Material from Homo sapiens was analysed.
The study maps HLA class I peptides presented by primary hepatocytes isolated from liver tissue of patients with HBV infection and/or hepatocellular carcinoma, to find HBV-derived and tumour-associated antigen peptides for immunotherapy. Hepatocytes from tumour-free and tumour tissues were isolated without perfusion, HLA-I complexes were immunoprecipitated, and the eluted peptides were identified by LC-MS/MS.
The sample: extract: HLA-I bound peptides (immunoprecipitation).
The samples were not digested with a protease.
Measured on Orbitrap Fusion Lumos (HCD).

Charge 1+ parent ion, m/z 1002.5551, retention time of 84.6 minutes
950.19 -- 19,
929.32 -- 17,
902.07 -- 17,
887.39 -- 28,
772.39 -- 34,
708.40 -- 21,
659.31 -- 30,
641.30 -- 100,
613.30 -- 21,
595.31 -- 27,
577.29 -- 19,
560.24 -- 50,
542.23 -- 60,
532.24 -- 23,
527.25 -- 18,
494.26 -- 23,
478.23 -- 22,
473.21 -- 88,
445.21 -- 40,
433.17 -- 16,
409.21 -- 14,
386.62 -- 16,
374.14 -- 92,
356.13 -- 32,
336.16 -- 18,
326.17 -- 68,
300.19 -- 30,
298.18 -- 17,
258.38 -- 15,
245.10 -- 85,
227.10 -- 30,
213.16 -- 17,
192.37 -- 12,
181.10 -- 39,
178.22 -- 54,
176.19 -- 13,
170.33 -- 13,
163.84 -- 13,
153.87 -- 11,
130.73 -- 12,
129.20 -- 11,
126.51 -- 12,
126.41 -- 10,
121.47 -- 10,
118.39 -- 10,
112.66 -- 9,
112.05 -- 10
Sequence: M(ox)PEVSVLVL 0.99
PTMs: oxidation on M1
Elemental formula: C45H79N9O14S
Cleavages seen: 6 of 8
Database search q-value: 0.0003
Protein: Cullin-7 (CUL7, Q14999)
Protein positions: 1386-1394
Species: Homo sapiens
Observed mass: 1001.548 Da
Order not fixed by the main ion series: M1-P2, V8-L9
Peak assignments: b2-CH4SO at 181.10, y2-H2O at 213.16, internal PE at 227.10, b2 at 245.10, internal SVL at 300.19, internal PEV at 326.17, b3 at 374.14, b4-CH4SO at 409.21, a4 at 445.21, b4 at 473.21, a5 at 532.24, b5-H2O at 542.23, b5 at 560.24, b6-CH4SO at 595.31, b6-H2O at 641.30, b6 at 659.31, b7-CH4SO at 708.40, b7 at 772.39